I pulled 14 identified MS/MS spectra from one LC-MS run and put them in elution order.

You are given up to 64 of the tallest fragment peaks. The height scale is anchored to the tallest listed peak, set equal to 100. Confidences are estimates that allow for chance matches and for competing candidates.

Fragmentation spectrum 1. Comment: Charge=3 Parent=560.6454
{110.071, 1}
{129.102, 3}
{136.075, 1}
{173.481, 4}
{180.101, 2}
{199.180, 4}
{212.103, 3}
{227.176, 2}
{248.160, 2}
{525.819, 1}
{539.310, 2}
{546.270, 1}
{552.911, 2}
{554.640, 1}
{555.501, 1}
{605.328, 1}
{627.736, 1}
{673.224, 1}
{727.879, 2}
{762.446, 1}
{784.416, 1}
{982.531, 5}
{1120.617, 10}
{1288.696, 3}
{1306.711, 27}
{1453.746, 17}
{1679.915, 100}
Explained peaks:
mz,ion
248.160,y2 +TK
762.446,y7
982.531,y9 +GY
605.328,y11 2+ +NI
1306.711,y12 +P
1453.746,y13 +M[Oxidation]
227.176,b2 +IL
129.102,y1-H2O
539.310,y10-H2O 2+
1288.696,y12-H2O
199.180,a2
554.640,parent-H2O 3+
1679.915,parent
136.075,imm(Y)
Likeliest peptide: ILM[Oxidation]PNIGYGSNKKTK (highly likely)
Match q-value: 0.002 | From protein: Large ribosomal subunit protein eL32 (RPL32, P62910) | Protein's organism: Homo sapiens | Order taken from the database: N5-I6, G7-Y8, G9-K13, T14-K15

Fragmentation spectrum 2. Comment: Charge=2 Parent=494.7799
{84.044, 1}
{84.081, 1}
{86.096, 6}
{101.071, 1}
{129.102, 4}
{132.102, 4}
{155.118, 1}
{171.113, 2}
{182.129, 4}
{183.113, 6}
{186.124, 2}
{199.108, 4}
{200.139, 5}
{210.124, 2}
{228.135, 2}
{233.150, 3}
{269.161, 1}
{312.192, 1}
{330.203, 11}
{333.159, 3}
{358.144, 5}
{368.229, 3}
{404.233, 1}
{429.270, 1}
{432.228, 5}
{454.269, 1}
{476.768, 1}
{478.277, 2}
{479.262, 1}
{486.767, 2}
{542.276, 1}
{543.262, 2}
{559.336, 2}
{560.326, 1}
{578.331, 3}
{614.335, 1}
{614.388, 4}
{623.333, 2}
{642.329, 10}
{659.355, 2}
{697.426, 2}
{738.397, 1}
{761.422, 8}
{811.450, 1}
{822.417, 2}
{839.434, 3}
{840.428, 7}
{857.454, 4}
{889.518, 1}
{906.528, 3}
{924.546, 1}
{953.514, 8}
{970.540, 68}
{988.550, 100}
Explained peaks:
mz,ion
132.102,y1 +I
233.150,y2 +T
330.203,y3 +P
429.270,y4 +V
614.388,y6 +GK
761.422,y7 +M[Oxidation]
228.135,b2 +QV
659.355,b6
857.454,b8 +PT
312.192,y3-H2O
697.426,y7-CH4SO
210.124,b2-H2O
358.144,b3-NH3
542.276,b5-H2O
543.262,b5-NH3
642.329,b6-NH3
738.397,b7-H2O
840.428,b8-NH3
101.071,a1
200.139,a2
988.550,parent
333.159,internal-M[Oxidation]GK
432.228,internal-VM[Oxidation]GK
84.044,imm(Q-NH3)
84.081,imm(K-NH3)
86.096,imm(L/I)
Likeliest peptide: QVM[Oxidation]GKVPTI (almost certain)
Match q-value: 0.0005 | From protein: Adenylyl cyclase-associated protein 1 (CAP1, Q01518) | Protein's organism: Homo sapiens | Order taken from the database: Q1-V2, G4-K5

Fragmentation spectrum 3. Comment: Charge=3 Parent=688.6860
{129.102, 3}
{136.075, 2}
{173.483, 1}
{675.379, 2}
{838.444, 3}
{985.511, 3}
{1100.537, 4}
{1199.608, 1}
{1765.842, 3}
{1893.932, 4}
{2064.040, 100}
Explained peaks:
mz,ion
675.379,y6
838.444,y7 +Y
985.511,y8 +F
1100.537,y9 +D
1199.608,y10 +V
1765.842,y15
1893.932,y16 +K
2064.040,parent
136.075,imm(Y)
Likeliest peptide: GLKSTTNYVDFYSTKRPS (highly likely)
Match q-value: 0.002 | From protein: Plakophilin-4 (PKP4, Q99569) | Protein's organism: Homo sapiens | Order taken from the database: G1-L2, S4-Y8, S13-S18

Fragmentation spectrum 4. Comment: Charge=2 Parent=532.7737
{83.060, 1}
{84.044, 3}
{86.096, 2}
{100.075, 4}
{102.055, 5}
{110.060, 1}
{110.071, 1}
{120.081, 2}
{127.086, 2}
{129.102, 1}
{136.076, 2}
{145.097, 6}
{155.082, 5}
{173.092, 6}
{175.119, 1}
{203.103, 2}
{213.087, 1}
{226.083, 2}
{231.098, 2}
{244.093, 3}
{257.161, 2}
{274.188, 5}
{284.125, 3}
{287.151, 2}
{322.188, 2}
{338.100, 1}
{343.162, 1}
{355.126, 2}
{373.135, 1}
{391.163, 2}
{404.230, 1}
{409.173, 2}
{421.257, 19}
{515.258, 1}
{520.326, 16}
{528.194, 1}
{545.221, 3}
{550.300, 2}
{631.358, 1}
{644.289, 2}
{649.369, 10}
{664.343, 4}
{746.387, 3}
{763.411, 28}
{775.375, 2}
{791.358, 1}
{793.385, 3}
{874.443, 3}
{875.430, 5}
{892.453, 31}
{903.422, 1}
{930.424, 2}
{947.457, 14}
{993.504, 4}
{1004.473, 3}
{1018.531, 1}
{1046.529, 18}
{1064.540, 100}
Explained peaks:
mz,ion
274.188,y2 +RV
421.257,y3 +F
520.326,y4 +V
649.369,y5 +E
763.411,y6 +N
892.453,y7 +E
993.504,y8 +T
173.092,b2 +AT
545.221,b5 +ENE
644.289,b6 +V
791.358,b7 +F
947.457,b8 +R
100.075,y1-H2O
257.161,y2-NH3
404.230,y3-NH3
631.358,y5-H2O
746.387,y6-NH3
874.443,y7-H2O
875.430,y7-NH3
155.082,b2-H2O
284.125,b3-H2O
528.194,b5-NH3
145.097,a2
1064.540,parent
203.103,internal-TE-CO
213.087,internal-TE-H2O
226.083,internal-EN-H2O
231.098,internal-TE
244.093,internal-EN
343.162,internal-NEV
355.126,internal-ENE-H2O
373.135,internal-ENE
84.044,imm(E-H2O)
102.055,imm(E)
120.081,imm(F)
Likeliest peptide: ATENEVFRV (almost certain)
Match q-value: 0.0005 | From protein: Gamma-interferon-inducible protein 16 (IFI16, Q16666) | Protein's organism: Homo sapiens | Order taken from the database: none

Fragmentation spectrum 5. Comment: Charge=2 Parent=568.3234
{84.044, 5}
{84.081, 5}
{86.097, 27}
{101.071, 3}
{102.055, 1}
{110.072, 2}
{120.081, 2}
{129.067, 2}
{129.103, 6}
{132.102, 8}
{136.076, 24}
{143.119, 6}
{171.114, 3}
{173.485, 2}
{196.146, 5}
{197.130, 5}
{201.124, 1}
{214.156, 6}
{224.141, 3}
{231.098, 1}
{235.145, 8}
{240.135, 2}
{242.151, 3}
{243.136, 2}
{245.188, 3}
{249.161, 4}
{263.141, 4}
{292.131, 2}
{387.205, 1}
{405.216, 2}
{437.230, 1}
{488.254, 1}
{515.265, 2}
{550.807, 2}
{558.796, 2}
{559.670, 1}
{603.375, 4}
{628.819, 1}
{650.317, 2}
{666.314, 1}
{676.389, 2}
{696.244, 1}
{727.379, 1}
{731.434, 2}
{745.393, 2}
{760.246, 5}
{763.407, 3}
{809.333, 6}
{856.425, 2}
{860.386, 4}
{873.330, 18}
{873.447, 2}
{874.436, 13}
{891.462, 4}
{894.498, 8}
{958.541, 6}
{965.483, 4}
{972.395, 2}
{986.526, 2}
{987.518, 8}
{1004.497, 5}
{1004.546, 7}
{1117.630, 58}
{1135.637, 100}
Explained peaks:
mz,ion
132.102,y1 +L
245.188,y2 +I
603.375,y5 +KTE
731.434,y6 +Q
894.498,y7 +Y
242.151,b2 +QL
405.216,b3 +Y
891.462,b7
1004.546,b8 +I
224.141,b2-H2O
387.205,b3-H2O
515.265,b4-H2O
745.393,b6-NH3
873.447,b7-H2O
874.436,b7-NH3
437.230,b7-H2O 2+
987.518,b8-NH3
101.071,a1
214.156,a2
1135.637,parent
84.044,imm(E-H2O)
84.081,imm(K-NH3)
86.097,imm(L/I)
102.055,imm(E)
136.076,imm(Y)
Likeliest peptide: QLYQKTEIL (almost certain)
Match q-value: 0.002 | From protein: NIF3-like protein 1 (NIF3L1, Q9GZT8) | Protein's organism: Homo sapiens | Order taken from the database: Q1-L2, K5-E7

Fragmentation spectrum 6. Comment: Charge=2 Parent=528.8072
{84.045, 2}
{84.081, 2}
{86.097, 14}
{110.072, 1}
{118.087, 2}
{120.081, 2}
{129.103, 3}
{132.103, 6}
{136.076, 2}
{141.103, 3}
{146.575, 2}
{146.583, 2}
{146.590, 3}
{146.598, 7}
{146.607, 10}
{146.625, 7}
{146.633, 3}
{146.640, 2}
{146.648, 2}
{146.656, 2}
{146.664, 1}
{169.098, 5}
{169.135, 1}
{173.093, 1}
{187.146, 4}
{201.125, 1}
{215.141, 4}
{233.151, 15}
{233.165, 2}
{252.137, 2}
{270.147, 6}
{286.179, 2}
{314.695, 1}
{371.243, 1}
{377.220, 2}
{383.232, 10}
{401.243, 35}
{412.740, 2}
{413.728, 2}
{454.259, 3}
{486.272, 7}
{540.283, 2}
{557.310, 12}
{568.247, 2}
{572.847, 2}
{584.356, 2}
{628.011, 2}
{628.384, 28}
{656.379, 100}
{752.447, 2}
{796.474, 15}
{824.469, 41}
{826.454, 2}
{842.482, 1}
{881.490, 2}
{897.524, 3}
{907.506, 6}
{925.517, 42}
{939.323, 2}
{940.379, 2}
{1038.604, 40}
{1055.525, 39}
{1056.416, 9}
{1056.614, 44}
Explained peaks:
mz,ion
132.103,y1 +L
233.151,y2 +T
401.243,y4 +PA
842.482,y8
215.141,b2 +TL
371.243,b3 +R
486.272,b4 +D
557.310,b5 +A
656.379,b6 +V
377.220,b7 2+ +P
824.469,b8 +A
412.740,b8 2+
925.517,b9 +T
286.179,y3-H2O
383.232,y4-H2O
540.283,b5-NH3
907.506,b9-H2O
454.259,b9-H2O 2+
187.146,a2
628.384,a6
796.474,a8
897.524,a9
1056.614,parent
141.103,internal-PA-CO
169.098,internal-PA
173.093,internal-AT
252.137,internal-PAT-H2O
270.147,internal-PAT
86.097,imm(L/I)
Likeliest peptide: TLRDAVPATL (almost certain)
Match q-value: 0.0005 | From protein: Ribonuclease H2 subunit C (RNASEH2C, Q8TDP1) | Protein's organism: Homo sapiens | Order taken from the database: T1-L2

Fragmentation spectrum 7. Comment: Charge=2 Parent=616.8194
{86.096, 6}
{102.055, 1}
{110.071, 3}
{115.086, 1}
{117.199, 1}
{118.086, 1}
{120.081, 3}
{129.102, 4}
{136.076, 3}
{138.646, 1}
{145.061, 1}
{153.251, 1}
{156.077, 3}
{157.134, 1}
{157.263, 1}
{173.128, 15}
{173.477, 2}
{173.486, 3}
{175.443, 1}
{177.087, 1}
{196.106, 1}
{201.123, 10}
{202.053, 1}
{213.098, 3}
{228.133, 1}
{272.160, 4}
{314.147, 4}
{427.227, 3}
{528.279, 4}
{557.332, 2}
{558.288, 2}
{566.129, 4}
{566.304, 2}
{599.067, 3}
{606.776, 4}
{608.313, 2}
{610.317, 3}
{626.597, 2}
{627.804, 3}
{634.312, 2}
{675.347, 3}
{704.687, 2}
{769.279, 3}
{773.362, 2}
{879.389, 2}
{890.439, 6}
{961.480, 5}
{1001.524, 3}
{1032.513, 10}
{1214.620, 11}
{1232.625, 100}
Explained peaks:
mz,ion
156.077,y1 +H
213.098,y2 +G
314.147,y3 +T
427.227,y4 +I
528.279,y5 +T
675.347,y6 +F
890.439,y8 +NT
961.480,y9 +A
1032.513,y10 +A
201.123,b2 +SL
272.160,b3 +A
558.288,b6 +ANT
173.128,a2
1232.625,parent
86.096,imm(L/I)
110.071,imm(H)
120.081,imm(F)
Likeliest peptide: SLAANTFTITGH (almost certain)
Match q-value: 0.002 | From protein: Transcription factor BTF3 (BTF3, P20290) | Protein's organism: Homo sapiens | Order taken from the database: S1-L2, N5-T6

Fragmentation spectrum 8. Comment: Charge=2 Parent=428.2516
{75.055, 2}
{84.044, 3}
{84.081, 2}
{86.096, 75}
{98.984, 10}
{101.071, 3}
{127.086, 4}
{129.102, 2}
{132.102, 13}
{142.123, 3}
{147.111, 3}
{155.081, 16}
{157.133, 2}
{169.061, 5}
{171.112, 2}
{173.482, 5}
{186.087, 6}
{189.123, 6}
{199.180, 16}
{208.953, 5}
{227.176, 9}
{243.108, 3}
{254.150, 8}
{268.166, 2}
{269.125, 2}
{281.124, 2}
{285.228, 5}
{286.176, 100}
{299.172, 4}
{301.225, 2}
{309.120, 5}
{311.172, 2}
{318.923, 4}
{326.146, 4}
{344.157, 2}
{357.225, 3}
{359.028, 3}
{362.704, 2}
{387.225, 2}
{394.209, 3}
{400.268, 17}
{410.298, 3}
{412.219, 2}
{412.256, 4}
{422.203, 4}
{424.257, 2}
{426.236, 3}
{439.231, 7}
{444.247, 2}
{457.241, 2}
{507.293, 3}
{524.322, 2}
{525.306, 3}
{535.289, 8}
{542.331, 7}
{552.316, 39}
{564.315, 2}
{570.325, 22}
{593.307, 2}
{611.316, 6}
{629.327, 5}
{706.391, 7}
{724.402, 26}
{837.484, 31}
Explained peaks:
mz,ion
132.102,y1 +L
189.123,y2 +G
286.176,y3 +P
387.225,y4 +T
444.247,y5 +G
629.327,y7 +GQ
227.176,b2 +IL
412.256,b4 +GQ
570.325,b6 +GT
724.402,b8 +PG
171.112,y2-H2O
268.166,y3-H2O
426.236,y5-H2O
611.316,y7-H2O
552.316,b6-H2O
706.391,b8-H2O
199.180,a2
542.331,a6
127.086,internal-PG-CO
155.081,internal-PG
186.087,internal-GQ
243.108,internal-GQG
299.172,internal-LGQ
344.157,internal-GQGT
84.044,imm(Q-NH3)
86.096,imm(L/I)
101.071,imm(Q)
Likeliest peptide: ILGQGTPGL (almost certain)
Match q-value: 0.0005 | From protein: Zinc finger protein 268 (ZNF268, Q14587) | Protein's organism: Homo sapiens | Order taken from the database: G3-Q4

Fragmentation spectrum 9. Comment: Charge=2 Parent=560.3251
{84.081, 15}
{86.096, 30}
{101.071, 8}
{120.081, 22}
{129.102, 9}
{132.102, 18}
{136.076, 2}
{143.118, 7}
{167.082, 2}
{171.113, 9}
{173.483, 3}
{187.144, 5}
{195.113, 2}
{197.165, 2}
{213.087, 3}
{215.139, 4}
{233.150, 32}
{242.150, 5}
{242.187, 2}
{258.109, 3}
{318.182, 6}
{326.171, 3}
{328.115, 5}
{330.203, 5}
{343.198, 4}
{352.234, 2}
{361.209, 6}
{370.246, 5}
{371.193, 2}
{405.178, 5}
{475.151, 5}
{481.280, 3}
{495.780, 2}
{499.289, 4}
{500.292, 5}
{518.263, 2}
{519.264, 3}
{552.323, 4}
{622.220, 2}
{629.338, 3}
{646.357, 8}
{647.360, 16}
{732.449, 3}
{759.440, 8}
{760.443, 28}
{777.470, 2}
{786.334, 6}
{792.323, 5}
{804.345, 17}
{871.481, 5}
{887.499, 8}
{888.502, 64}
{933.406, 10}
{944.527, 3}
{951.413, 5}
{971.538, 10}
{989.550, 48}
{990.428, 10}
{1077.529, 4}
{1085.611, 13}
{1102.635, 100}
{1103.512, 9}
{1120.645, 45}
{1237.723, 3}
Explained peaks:
mz,ion
132.102,y1 +L
233.150,y2 +T
361.209,y3 +Q
242.187,b2 +KL
370.246,b3 +Q
499.289,b4 +E
646.357,b5 +F
759.440,b6 +L
887.499,b7 +Q
215.139,y2-H2O
343.198,y3-H2O
352.234,b3-H2O
481.280,b4-H2O
371.193,internal-LQE
405.178,internal-QEF
518.263,internal-LQEF
84.081,imm(K-NH3)
86.096,imm(L/I)
101.071,imm(Q)
120.081,imm(F)
Likeliest peptide: KLQEFLQTL (almost certain)
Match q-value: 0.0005 | From protein: Fanconi anemia group I protein (FANCI, Q9NVI1) | Protein's organism: Homo sapiens | Order taken from the database: K1-L2

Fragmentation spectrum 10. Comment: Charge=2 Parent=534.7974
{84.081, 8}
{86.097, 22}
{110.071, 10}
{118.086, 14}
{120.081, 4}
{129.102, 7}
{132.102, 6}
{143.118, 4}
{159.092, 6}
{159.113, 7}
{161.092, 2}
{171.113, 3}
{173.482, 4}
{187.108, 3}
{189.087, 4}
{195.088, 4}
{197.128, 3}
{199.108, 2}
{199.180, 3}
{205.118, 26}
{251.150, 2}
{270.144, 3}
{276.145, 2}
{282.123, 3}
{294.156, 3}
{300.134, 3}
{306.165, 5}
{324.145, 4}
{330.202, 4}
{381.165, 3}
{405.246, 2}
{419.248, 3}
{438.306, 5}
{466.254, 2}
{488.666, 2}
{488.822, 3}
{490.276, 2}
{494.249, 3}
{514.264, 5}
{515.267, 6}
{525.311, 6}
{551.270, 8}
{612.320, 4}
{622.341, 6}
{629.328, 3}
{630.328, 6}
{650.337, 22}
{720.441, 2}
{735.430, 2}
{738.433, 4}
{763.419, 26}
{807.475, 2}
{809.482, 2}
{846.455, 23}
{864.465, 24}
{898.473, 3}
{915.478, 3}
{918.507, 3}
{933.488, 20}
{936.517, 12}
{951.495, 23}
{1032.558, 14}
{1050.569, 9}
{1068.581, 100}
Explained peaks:
mz,ion
118.086,y1 +V
205.118,y2 +S
306.165,y3 +T
419.248,y4 +L
898.473,y8
171.113,b2 +GL
494.249,b4 +WH
551.270,b5 +G
650.337,b6 +V
763.419,b7 +L
864.465,b8 +T
951.495,b9 +S
187.108,y2-H2O
846.455,b8-H2O
933.488,b9-H2O
143.118,a2
466.254,a4
622.341,a6
735.430,a7
1068.581,parent
161.092,internal-TS-CO
189.087,internal-TS
195.088,internal-HG
294.156,internal-HGV
324.145,internal-WH
381.165,internal-WHG
86.097,imm(L/I)
110.071,imm(H)
159.092,imm(W)
Likeliest peptide: GLWHGVLTSV (almost certain)
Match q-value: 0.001 | From protein: Disco-interacting protein 2 homolog A (DIP2A, Q14689) | Protein's organism: Homo sapiens | Order taken from the database: G1-L2, W3-H4

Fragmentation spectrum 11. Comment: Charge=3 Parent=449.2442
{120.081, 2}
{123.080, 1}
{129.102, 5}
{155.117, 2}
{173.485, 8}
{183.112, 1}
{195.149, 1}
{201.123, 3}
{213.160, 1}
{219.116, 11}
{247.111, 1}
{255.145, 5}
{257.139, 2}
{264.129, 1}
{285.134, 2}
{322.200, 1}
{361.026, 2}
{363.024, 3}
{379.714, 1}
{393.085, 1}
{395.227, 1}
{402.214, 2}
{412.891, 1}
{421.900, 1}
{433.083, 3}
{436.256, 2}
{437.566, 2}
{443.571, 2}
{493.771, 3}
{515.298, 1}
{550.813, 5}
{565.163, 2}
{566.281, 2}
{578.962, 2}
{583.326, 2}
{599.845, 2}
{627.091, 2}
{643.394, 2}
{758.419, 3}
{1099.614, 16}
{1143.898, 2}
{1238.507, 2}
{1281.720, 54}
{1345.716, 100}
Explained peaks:
mz,ion
255.145,y2 +HV
402.214,y3 +F
515.298,y4 +L
643.394,y5 +K
322.200,y5 2+
758.419,y6 +D
379.714,y6 2+
436.256,y7 2+ +I
493.771,y8 2+ +D
1099.614,y9 +L
599.845,y10 2+ +V
247.111,b2 +M[Oxidation]V
183.112,b2-CH4SO
219.116,a2
443.571,parent-NH3 3+
1345.716,parent
120.081,imm(F)
Likeliest peptide: M[Oxidation]VLDIDKLFHV (almost certain)
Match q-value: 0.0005 | Order taken from the database: H10-V11

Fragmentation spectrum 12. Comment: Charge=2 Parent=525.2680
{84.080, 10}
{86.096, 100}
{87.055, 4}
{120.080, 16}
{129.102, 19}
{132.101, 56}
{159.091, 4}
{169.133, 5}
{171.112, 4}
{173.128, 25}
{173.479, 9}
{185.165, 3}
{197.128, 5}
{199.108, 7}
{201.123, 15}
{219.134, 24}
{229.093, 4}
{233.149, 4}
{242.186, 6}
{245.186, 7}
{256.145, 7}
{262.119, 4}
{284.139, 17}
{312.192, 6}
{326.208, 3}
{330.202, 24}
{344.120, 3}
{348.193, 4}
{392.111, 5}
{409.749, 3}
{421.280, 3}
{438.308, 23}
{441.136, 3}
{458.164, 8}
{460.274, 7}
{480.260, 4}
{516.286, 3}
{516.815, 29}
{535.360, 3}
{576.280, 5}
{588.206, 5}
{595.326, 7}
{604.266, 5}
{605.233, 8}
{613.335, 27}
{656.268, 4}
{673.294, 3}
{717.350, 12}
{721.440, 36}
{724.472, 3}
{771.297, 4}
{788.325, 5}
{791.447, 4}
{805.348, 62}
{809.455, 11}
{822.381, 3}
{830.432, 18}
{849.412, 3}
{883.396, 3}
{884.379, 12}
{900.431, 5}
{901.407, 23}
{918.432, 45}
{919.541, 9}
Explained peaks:
mz,ion
132.101,y1 +I
245.186,y2 +L
849.412,y7
201.123,b2 +SL
348.193,b3 +F
576.280,b5 +NN
805.348,b7 +ND
918.432,b8 +L
673.294,b6-NH3
788.325,b7-NH3
901.407,b8-NH3
173.128,a2
229.093,internal-NN
262.119,internal-FN
344.120,internal-NND
458.164,internal-NNND
86.096,imm(L/I)
87.055,imm(N)
120.080,imm(F)
Likeliest peptide: SLFNNNDLI (almost certain)
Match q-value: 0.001 | From protein: Probable E3 ubiquitin-protein ligase HECTD4 (HECTD4, Q9Y4D8) | Protein's organism: Homo sapiens | Order taken from the database: S1-L2, N6-D7
Probably mixed in: KLPVPWPTL (2+, m/z 525.82): y2 233.149, b2 242.186, y3 330.202, b4 438.308, y4 516.286, b5 535.360, y5 613.335, b6 721.440, y7 809.455, b8 919.541

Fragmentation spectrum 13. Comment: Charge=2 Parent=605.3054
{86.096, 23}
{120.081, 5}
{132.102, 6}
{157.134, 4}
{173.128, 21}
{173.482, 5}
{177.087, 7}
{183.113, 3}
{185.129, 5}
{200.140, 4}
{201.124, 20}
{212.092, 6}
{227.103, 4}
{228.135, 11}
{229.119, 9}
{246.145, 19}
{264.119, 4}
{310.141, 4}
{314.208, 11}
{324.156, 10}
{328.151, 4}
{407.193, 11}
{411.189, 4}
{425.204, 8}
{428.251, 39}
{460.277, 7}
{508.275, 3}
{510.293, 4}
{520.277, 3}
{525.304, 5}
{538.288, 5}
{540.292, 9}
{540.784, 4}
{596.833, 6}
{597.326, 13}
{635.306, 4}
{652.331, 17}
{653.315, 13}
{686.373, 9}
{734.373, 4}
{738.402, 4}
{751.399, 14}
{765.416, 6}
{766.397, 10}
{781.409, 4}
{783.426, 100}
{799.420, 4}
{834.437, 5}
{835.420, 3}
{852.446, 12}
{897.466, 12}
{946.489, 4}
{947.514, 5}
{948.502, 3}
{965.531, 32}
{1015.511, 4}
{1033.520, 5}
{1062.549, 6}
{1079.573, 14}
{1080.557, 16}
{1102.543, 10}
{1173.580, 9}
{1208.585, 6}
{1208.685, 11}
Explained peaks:
mz,ion
177.087,y2 +SA
264.119,y3 +S
411.189,y4 +F
185.129,b2 +AL
799.420,b8
946.489,b9 +F
1033.520,b10 +S
781.409,b8-H2O
1015.511,b10-H2O
1102.543,b11-H2O
157.134,a2
86.096,imm(L/I)
120.081,imm(F)
Likeliest peptide: ALAELDSVFSSA (highly likely)
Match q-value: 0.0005 | From protein: Arf-GAP domain and FG repeat-containing protein 1 (AGFG1, P52594) | Protein's organism: Homo sapiens | Order taken from the database: A1-L2, A3-V8, S11-A12
Probably mixed in: SLLNPPETLNL (2+, m/z 605.84): y1 132.102, b2 201.124, y2 246.145, b3 314.208, b4 428.251, y4 460.277, b5 525.304, y6 686.373, b7 751.399, y7 783.426, b8 852.446, y8 897.466, b9 965.531, b10 1079.573

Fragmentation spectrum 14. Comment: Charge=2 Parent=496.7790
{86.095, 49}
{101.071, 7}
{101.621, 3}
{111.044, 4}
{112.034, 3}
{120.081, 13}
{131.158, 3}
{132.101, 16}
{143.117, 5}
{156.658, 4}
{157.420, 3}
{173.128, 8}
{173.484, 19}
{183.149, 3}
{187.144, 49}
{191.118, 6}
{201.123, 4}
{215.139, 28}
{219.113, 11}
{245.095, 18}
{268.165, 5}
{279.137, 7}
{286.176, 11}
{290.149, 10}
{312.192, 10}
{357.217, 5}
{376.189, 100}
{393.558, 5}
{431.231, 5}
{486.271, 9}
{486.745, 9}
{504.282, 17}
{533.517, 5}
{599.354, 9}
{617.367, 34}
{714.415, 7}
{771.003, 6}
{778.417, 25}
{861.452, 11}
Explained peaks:
mz,ion
132.101,y1 +I
279.137,y2 +M[Oxidation]
376.189,y3 +P
778.417,y7
215.139,b2 +TL
286.176,b3 +A
504.282,b5 +FA
617.367,b6 +I
714.415,b7 +P
861.452,b8 +M[Oxidation]
312.192,y3-CH4SO
268.165,b3-H2O
486.271,b5-H2O
599.354,b6-H2O
187.144,a2
191.118,internal-AF-CO
219.113,internal-AF
245.095,internal-PM[Oxidation]
290.149,internal-AFA
86.095,imm(L/I)
120.081,imm(F)
Likeliest peptide: TLAFAIPM[Oxidation]I (almost certain)
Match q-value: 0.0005 | From protein: ATP-dependent RNA helicase DDX24 (DDX24, Q9GZR7) | Protein's organism: Homo sapiens | Order taken from the database: T1-L2, F4-A5

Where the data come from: The sample comes from Homo sapiens. Recorded for this sample: run type: fraction series; strain: SK-N-MC expressing HLA-A*02:01; material: cells; health: Ewing sarcoma; treatment: untreated; extract: HLA class I peptides (bb7.2 immunoprecipitation); fraction: 9. The analysis was done without digesting the sample with a protease. The instrument was Orbitrap Fusion.